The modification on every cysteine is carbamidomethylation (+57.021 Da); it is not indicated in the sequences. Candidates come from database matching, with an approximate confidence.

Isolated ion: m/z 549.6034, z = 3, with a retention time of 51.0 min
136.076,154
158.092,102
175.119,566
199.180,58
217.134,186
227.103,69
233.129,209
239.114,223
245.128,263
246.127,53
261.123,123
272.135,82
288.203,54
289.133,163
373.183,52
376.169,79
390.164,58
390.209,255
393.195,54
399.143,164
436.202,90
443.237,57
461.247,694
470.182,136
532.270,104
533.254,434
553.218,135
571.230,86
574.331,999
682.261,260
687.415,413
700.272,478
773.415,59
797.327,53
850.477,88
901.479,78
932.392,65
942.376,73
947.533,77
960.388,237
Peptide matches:
1. THCATEPYILATNR, 99%
Elemental formula: C70H111N21O23S | Error: +0.1 ppm | Protein: Lipoxygenase (KK1_021865, A0A151TMH0) | Location: 564-577 | Observed mass: 1645.788 Da | Order not fixed by the main ion series: T1-H2, T12-N13
Matched peaks: 175.12 is y1 +R, 390.21 is y3 +TN, 461.25 is y4 +A, 574.33 is y5 +L, 687.42 is y6 +I, 850.48 is y7 +Y, 947.53 is y8 +P, 239.11 is b2 +TH, 399.14 is b3 +C, 470.18 is b4 +A, 571.23 is b5 +T, 700.27 is b6 +E, 797.33 is b7 +P, 960.39 is b8 +Y, 158.09 is y1-NH3, 272.14 is y2-NH3, 373.18 is y3-NH3, 443.24 is y4-H2O, 553.22 is b5-H2O, 682.26 is b6-H2O, 390.16 is b7-H2O(2+), 942.38 is b8-H2O, 932.39 is a8, 227.10 is internal EP, 233.13 is internal PY-CO, 261.12 is internal PY, 136.08 is imm(Y)

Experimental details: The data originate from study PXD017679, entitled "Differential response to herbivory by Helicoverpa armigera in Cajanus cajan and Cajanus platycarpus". In terms of species, the sample is from Cajanus cajan. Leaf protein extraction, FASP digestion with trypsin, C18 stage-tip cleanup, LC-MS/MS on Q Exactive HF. The sample: material: leaf. Cleavage enzyme: trypsin. Run on Q Exactive HF.